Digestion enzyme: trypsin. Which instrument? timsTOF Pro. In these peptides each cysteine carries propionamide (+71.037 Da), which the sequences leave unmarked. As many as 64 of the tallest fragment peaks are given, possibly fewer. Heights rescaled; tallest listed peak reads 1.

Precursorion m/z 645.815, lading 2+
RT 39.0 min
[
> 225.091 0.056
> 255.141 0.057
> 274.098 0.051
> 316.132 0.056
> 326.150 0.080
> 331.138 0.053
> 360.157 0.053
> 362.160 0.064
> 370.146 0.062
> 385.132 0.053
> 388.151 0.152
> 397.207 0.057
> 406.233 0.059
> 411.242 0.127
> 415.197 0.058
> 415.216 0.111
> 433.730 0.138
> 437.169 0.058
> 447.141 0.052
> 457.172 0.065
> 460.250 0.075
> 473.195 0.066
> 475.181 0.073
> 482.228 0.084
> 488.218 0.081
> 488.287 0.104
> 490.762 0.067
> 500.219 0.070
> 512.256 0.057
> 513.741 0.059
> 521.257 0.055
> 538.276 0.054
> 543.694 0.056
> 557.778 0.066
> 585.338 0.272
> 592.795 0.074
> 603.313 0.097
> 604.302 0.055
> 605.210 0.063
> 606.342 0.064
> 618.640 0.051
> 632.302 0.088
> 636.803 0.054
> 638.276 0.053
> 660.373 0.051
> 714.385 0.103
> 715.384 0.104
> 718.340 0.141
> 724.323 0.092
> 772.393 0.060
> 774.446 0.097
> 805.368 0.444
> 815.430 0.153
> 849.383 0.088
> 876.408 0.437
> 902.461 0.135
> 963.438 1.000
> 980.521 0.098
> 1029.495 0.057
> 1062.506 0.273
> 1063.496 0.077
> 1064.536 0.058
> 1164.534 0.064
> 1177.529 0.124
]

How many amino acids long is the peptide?
Number of residues: 12.

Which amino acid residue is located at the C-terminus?
R = arginine.

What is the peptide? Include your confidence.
{"LDVSASDDEIAR": "high, 99%"}

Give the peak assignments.
963.438 = y9; 805.368 = y7; 876.408 = y8; 1062.506 = y10; 718.340 = y6; 1177.529 = y11; 415.216 = b4; 488.287 = y4; 603.313 = y5; 482.228 = y9^2; 397.207 = b4-18; 636.803 = precursor-18^2

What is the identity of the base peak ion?
The peak at m/z 963.438 comes from y9, that is, the last 9 residues (SASDDEIAR), charge 1+.

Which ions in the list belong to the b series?
b4.

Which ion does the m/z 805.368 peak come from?
That peak, m/z 805.368, is y7: the last 7 residues (SDDEIAR), charge 1+.

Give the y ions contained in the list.
y4, y5, y6, y7, y8, y9, y10 and y11.